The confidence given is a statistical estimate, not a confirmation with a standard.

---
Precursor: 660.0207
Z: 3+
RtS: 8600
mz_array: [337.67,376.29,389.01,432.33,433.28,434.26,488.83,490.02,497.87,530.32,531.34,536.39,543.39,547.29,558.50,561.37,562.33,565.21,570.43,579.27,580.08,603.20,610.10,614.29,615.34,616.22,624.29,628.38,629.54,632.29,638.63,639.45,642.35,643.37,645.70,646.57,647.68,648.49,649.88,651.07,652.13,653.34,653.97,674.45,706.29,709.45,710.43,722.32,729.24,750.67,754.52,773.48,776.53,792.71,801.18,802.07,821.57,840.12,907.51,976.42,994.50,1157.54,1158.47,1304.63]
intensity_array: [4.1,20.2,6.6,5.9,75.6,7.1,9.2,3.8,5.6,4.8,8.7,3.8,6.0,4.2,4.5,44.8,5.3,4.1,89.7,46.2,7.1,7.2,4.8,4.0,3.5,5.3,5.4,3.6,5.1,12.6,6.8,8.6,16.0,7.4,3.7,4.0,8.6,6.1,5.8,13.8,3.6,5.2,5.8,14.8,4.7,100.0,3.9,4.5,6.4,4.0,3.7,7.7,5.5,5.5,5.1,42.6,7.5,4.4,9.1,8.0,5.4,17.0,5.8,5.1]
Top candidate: (tmt)-N(deam)NVAFMSYFLQGK(tmt)
Reliability: leaning
Could also be: (tmt)-NN(deam)VAFMSYFLQGK(tmt) (doubtful)
Protein match: Coatomer subunit beta' (COPB2, P35606)
Protein positions: 725-737
Taxon: Homo sapiens
What each peak is, taking the likeliest candidate: 376.29 is y1; 433.28 is y2; 434.26 is y2 13C; 488.83 is b7-H2O(2+); 497.87 is b7(2+); 530.32 is a3; 536.39 is y7(2+); 543.39 is y3-H2O; 561.37 is y3; 562.33 is y3 13C; 570.43 is b8-H2O(2+); 579.27 is b8(2+); 674.45 is y4; 709.45 is b10(2+); 773.48 is b11(2+); 776.53 is b5; 802.07 is b12(2+); 821.57 is y5; 907.51 is b6; 976.42 is b7-H2O; 994.50 is b7; 1157.54 is b8; 1158.47 is b8 13C; 1304.63 is b9

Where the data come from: Taxonomy: Homo sapiens. Protein cleavage by trypsin. MS2 spectra: CID, acquired on Orbitrap Fusion Lumos. Fragment masses are of low resolution, good to about 0.5 m/z.